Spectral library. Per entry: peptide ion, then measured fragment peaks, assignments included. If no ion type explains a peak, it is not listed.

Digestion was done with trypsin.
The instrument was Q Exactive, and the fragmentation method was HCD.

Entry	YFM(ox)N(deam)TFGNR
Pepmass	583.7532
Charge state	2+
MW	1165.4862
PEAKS
87.056 = 2 [imm(N)]
112.087 = 3 [imm(R-NH3)]
120.081 = 55 [imm(F)]
136.076 = 100 [imm(Y)]
158.092 = 2 [y1-NH3]
175.119 = 14 [y1]
263.070 = 4 [int(M(ox)N(deam))]
272.135 = 2 [y2-NH3]
283.144 = 48 [a2]
295.111 = 4 [int(FM(ox))]
311.138 = 10 [b2]
346.183 = 10 [y3]
394.176 = 3 [b3-CH4SO]
396.685 = 5 [y7-CH4SO^2]
428.684 = 2 [y7^2]
470.219 = 6 [y8-CH4SO^2]
493.252 = 12 [y4]
502.218 = 2 [y8^2]
576.288 = 2 [y5-H2O]
594.299 = 23 [y5]
691.316 = 2 [y6-H2O]
709.326 = 30 [y6]
792.363 = 25 [y7-CH4SO]
856.361 = 15 [y7]
939.433 = 5 [y8-CH4SO]
1003.427 = 3 [y8]
Confidence: secure, 99%

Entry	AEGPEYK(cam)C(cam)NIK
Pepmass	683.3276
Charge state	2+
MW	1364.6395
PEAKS
102.055 = 21 [imm(E)]
127.087 = 27 [int(GP-CO)]
129.102 = 68 [y1-H2O]
130.086 = 23 [y1-NH3]
136.075 = 3 [imm(Y)]
147.113 = 53 [y1]
155.081 = 50 [int(GP)]
173.092 = 59 [a2]
199.108 = 7 [int(PE-CO)]
201.087 = 43 [b2]
227.102 = 14 [int(PE)]
258.108 = 10 [b3]
260.197 = 9 [y2]
266.113 = 6 [int(EGP-H2O)]
275.080 = 3 [int(C(cam)N)]
284.124 = 25 [int(EGP)]
374.239 = 7 [y3]
390.166 = 3 [int(PEY)]
441.728 = 6 [y6^2]
497.245 = 8 [y7-H2O^2]
534.271 = 24 [y4]
554.776 = 52 [y8^2]
574.283 = 5 [y9-H2O^2]
574.777 = 5 [y9-NH3^2]
583.287 = 100 [y9^2]
638.803 = 14 [y10-H2O^2]
647.806 = 10 [y10^2]
719.385 = 25 [y5]
882.450 = 37 [y6]
1011.492 = 16 [y7]
1106.451 = 5 [b9]
1108.545 = 12 [y8]
1165.576 = 22 [y9]
1219.534 = 5 [b10]
Confidence: probable, 90%

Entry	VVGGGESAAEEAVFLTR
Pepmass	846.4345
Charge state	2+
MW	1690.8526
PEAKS
120.081 = 8 [imm(F)]
159.076 = 4 [int(SA)]
171.149 = 91 [a2]
172.072 = 7 [int(GGG)]
175.119 = 18 [y1]
187.071 = 24 [int(GE)]
199.144 = 34 [b2]
214.119 = 6 [int(VGG)]
244.093 = 9 [int(GGE)]
256.093 = 6 [int(GES-H2O)]
256.166 = 9 [b3]
259.140 = 4 [y2-NH3]
271.140 = 12 [int(VGGG)]
274.103 = 7 [int(GES)]
276.167 = 19 [y2]
301.114 = 24 [int(GGGE)]
313.187 = 4 [b4]
331.124 = 3 [int(GGES)]
342.214 = 5 [a5]
370.209 = 3 [b5]
389.251 = 21 [y3]
471.256 = 6 [a6]
499.251 = 7 [b6]
536.320 = 44 [y4]
635.388 = 18 [y5]
706.424 = 35 [y6]
738.358 = 3 [y15-H2O^2]
835.467 = 42 [y7]
946.500 = 5 [y8-H2O]
964.510 = 66 [y8]
1035.547 = 100 [y9]
1106.585 = 58 [y10]
1175.607 = 6 [y11-H2O]
1193.617 = 84 [y11]
1322.660 = 17 [y12]
1379.682 = 21 [y13]
1436.703 = 15 [y14]
1475.716 = 7 [y15-H2O]
1493.724 = 99 [y15]
Confidence: secure, 99%